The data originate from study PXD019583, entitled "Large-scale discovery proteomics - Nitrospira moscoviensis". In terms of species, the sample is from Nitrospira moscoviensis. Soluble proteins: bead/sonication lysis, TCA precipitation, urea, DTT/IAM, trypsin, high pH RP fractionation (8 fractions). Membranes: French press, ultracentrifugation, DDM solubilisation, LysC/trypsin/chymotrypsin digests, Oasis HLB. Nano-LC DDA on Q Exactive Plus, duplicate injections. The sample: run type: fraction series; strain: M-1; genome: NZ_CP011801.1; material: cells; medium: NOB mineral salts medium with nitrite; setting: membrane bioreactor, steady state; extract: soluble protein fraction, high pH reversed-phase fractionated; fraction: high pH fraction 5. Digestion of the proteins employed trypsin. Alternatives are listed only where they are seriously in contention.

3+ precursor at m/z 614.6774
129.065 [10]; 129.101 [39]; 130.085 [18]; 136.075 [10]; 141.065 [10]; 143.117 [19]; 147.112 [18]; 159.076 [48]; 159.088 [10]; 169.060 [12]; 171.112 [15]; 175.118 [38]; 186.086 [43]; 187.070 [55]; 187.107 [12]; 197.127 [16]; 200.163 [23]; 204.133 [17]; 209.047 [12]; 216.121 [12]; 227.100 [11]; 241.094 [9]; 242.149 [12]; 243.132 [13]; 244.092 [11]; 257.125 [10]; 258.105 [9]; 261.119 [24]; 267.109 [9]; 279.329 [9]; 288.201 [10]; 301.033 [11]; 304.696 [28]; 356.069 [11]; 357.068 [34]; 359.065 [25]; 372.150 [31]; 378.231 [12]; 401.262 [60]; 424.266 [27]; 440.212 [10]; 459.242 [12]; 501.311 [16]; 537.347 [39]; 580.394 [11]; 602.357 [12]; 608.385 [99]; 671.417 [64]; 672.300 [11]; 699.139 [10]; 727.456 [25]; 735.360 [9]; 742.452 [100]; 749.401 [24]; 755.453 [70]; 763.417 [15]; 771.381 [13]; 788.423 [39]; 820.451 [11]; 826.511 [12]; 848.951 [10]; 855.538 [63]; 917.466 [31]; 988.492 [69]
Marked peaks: [(129.10, "y1-18"), (130.09, "y1-17"), (147.11, "y1"), (187.11, "y2-17"), (204.13, "y2"), (258.11, "int(AEG)"), (304.70, "b6^2"), (378.23, "b7^2"), (424.27, "b4"), (459.24, "y8^2"), (537.35, "b5"), (580.39, "a6"), (602.36, "y5"), (608.39, "b6"), (727.46, "a7"), (755.45, "b7"), (788.42, "y7"), (917.47, "y8"), (988.49, "y9")]
Hits:
1. RAPVIAFVAEGERELGK - 99%
Formula: C82H136N24O24
Mass error: -3.0 ppm
Intensity explained: 37%
Organism: Nitrospira moscoviensis
Measured neutral mass: 1841.010 Da